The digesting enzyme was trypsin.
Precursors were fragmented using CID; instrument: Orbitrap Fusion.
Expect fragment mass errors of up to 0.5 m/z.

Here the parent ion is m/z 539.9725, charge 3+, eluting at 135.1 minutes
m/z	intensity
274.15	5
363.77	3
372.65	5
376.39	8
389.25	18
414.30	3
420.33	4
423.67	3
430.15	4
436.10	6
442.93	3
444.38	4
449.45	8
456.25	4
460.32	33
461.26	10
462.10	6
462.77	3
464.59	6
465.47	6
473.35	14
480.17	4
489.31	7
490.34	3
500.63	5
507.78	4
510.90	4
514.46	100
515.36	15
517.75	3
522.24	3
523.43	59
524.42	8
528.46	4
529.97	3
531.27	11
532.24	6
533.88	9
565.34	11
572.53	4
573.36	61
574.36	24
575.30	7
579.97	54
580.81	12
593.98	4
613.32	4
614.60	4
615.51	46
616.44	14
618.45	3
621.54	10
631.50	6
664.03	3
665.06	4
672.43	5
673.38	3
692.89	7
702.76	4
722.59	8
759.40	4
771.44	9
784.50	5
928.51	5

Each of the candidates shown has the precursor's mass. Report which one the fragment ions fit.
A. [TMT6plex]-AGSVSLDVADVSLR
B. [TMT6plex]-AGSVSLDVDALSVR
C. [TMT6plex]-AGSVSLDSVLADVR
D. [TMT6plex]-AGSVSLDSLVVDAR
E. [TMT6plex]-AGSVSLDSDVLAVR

Choice C ([TMT6plex]-AGSVSLDSVLADVR). b and y ions matched: 2 for A, 3 for B, 7 for C, 4 for D and 4 for E.

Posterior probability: 0.99
Interpreted peaks: 514.46 = b(9)-H2O^2; 573.36 = y(5); 523.43 = b(9)^2; 579.97 = b(10)^2; 615.51 = b(11)^2; 460.32 = y(4); 574.36 = y(5)+i; 389.25 = y(3); 461.26 = y(4)+i; 274.15 = y(2); 672.43 = y(6); 759.40 = y(7)